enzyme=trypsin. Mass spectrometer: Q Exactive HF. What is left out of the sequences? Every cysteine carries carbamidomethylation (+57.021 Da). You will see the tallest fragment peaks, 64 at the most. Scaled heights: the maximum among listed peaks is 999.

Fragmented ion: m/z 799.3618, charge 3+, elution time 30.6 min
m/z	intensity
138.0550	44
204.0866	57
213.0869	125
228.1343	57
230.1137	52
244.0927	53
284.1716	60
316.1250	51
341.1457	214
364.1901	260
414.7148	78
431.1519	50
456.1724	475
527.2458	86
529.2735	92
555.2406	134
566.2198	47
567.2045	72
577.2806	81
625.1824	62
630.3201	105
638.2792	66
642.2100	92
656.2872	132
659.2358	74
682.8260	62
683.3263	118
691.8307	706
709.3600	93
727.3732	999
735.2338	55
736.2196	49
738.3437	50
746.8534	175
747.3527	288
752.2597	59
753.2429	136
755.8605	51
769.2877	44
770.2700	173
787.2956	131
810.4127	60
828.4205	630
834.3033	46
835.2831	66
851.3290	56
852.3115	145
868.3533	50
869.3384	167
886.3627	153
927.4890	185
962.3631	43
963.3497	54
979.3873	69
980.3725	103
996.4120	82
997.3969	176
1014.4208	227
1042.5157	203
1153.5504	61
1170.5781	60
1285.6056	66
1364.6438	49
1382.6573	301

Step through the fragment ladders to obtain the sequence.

Precursor (3+) at m/z 799.3618: neutral mass 2395.064 Da.

The y series goes from the C-terminus, and its starting value is water plus a proton (19.018):
y2 284.1716: +265.1538 = possibly H + K (order not shown)
y 529.2735: +245.1019 = possibly M + N (order not shown)
y 630.3201: +101.0466 = T
y 727.3732: +97.0531 = P
y 828.4205: +101.0473 = T
y 927.4890: +99.0685 = V
y 1042.5157: +115.0267 = D
y 1170.5781: +128.0624 = Q
y 1285.6056: +115.0275 = D
y 1382.6573: +97.0517 = P
Subtract the last y ion from the whole peptide (MH+): 1013.41 = an unread stretch

Series: b; read from: N-terminus; start: a proton (1.007):
b 316.1250: +315.1177 = possibly E + W (order not shown)
b 431.1519: +115.0269 = D
b 659.2358: +228.0839 = possibly M + P, or N + N (order not shown)
b 787.2956: +128.0598 = Q
b 886.3627: +99.0671 = V
b 1014.4208: +128.0581 = Q

Combined: [315.1177 Da]D[228.0839 Da]QVQPDQDVTPT[245.1019 Da][265.1538 Da]. These steps give only the mass of each gap.

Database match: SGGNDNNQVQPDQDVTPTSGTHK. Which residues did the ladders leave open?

315.1177 Da is SGGN, whose residues add up to 315.118.
228.0839 Da is NN, whose residues add up to 228.086.
245.1019 Da is SGT, whose residues add up to 245.101.
265.1538 Da is HK, whose residues add up to 265.154.
Calculated mass 2395.064 Da; observed 2395.064 Da.

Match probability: 0.99
Fragment annotation: 213.0869 is int PD, 228.1343 is int QV, 244.0927 is int DQ, 284.1716 is y2, 316.1250 is b4, 341.1457 is int QPD, 364.1901 is y7(2+), 414.7148 is y8(2+), 431.1519 is b5, 456.1724 is int PDQD, 529.2735 is y5, 555.2406 is int PDQDV, 577.2806 is y11-17(2+), 630.3201 is y6, 642.2100 is b7-17, 656.2872 is int PDQDVT, 659.2358 is b7, 682.8260 is y13-18(2+), 691.8307 is y13(2+), 709.3600 is y7-18, 727.3732 is y7, 746.8534 is y14-18(2+), 747.3527 is y14-17(2+), 755.8605 is y14(2+), 769.2877 is b8-18, 770.2700 is b8-17, 787.2956 is b8, 810.4127 is y8-18, 828.4205 is y8, 868.3533 is b9-18, 869.3384 is b9-17, 886.3627 is b9, 927.4890 is y9, 996.4120 is b10-18, 997.3969 is b10-17, 1014.4208 is b10, 1042.5157 is y10, 1153.5504 is y11-17, 1170.5781 is y11, 1285.6056 is y12, 1364.6438 is y13-18, 1382.6573 is y13